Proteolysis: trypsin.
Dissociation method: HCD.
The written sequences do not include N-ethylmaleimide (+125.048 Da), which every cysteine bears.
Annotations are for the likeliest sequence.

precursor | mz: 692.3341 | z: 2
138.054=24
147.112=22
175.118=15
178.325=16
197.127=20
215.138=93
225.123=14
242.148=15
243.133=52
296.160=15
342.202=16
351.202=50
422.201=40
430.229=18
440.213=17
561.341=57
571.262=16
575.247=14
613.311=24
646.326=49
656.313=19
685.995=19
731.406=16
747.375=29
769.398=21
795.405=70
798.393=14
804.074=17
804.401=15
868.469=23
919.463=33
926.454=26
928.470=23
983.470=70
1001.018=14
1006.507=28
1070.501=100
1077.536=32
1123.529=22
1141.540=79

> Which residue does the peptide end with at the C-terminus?
K (lysine).

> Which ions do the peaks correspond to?
y1: 147.11
a2: 215.14
b2-18: 225.12
b2: 243.13
b3-18: 296.16
y3: 351.20
b5-18: 440.21
y5: 561.34
y11^2: 571.26
y7-64: 731.41
y7: 795.41
y9-64: 919.46
y8: 926.45
y9: 983.47
y10-64: 1006.51
y10: 1070.50
y11-64: 1077.54
y11-18: 1123.53
y11: 1141.54

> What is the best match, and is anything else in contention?
ELASGMSM(ox)PIGFK
Confidence in the match: 99%

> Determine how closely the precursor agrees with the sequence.
The m/z calculates to 692.3360, so the error is -2.7 ppm.

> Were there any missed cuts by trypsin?
Zero.

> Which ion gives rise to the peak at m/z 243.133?
The signal at m/z 243.133 corresponds to b2, namely the first 2 residues (EL), charge 1+.

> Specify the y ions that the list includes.
y1, y3, y5, y7, y8, y9, y10 and y11.